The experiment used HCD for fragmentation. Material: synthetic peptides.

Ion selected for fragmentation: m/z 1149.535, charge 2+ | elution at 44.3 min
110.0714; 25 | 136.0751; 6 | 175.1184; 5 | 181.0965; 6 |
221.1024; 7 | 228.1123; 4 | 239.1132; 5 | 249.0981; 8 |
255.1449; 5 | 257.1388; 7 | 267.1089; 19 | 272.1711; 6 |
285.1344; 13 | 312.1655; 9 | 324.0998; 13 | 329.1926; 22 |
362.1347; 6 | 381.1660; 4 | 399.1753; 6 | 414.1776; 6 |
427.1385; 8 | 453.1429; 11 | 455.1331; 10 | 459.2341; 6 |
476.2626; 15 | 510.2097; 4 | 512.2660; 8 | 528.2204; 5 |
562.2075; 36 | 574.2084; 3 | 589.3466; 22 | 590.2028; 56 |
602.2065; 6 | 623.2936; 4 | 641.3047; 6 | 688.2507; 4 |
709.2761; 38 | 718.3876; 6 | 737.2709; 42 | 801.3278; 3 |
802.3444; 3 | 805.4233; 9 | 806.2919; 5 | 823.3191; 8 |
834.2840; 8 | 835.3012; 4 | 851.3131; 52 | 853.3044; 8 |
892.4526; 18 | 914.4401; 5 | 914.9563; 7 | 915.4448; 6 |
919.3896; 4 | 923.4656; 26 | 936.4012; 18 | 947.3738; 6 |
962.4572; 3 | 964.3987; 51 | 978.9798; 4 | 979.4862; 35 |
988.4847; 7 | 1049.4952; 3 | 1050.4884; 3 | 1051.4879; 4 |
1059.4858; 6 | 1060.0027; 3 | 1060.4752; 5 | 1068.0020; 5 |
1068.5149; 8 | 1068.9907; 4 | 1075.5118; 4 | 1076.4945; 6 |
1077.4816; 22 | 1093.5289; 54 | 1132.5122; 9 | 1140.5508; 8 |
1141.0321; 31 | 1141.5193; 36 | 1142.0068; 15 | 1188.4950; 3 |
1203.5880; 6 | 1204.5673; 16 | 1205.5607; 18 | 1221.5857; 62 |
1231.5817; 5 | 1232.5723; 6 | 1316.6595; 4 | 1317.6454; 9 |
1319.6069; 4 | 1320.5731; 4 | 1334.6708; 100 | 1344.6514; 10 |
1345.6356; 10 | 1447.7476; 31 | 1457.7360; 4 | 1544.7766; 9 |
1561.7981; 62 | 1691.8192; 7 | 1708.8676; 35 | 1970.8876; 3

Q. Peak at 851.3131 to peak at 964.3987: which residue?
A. For a gap of 113.0856, the match is leucine or isoleucine (L/I), with residue mass 113.0841.

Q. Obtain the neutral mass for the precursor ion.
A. First m/z − 1.00728, then × 2: 2297.055 Da.

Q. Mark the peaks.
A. 175.12 y1 | 272.17 y2 | 329.19 y3 | 476.26 y4 | 589.35 y5 | 718.39 y6 | 805.42 y7 | 892.45 y8 | 979.49 y9 | 1093.53 y10 | 1221.59 y11 | 1334.67 y12 | 1447.75 y13 | 1561.80 y14 | 1708.87 y15 | 923.47 y16(2+) | 1068.00 y18(2+) | 324.10 b2 | 453.14 b3 | 590.20 b4 | 737.27 b5 | 851.31 b6 | 964.40 b7 | 1077.48 b8 | 255.14 y2-NH3 | 312.17 y3-NH3 | 459.23 y4-NH3 | 962.46 y9-NH3 | 1075.51 y10-H2O | 1076.49 y10-NH3 | 1204.57 y11-NH3 | 1316.66 y12-H2O | 1317.65 y12-NH3 | 1544.78 y14-NH3 | 914.96 y16-NH3(2+) | 978.98 y17-H2O(2+) | 834.28 b6-NH3 | 947.37 b7-NH3 | 562.21 a4 | 709.28 a5 | 823.32 a6 | 936.40 a7 | 239.11 internal EH-CO | 249.10 internal EH-H2O | 257.14 internal HF-CO | 267.11 internal EH | 285.13 internal HF | 399.18 internal HFN | 414.18 internal EHF | 427.14 internal C(+57.02)EH | 528.22 internal EHFN | 574.21 internal C(+57.02)EHF | 110.07 H immonium | 136.08 Y immonium | 1205.56 y11-NH3 isotope

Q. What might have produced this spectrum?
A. YC(+57.02)EHFNILQNSSSELFGPR
ID confidence: 99%

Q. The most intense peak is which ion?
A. The peak at m/z 1334.6708 belongs to y12, i.e. the last 12 residues (LQNSSSELFGPR), charge 1+.

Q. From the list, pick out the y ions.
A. y1, y2, y3, y4, y5, y6, y7, y8, y9, y10, y11, y12, y13, y14, y15, y16 and y18.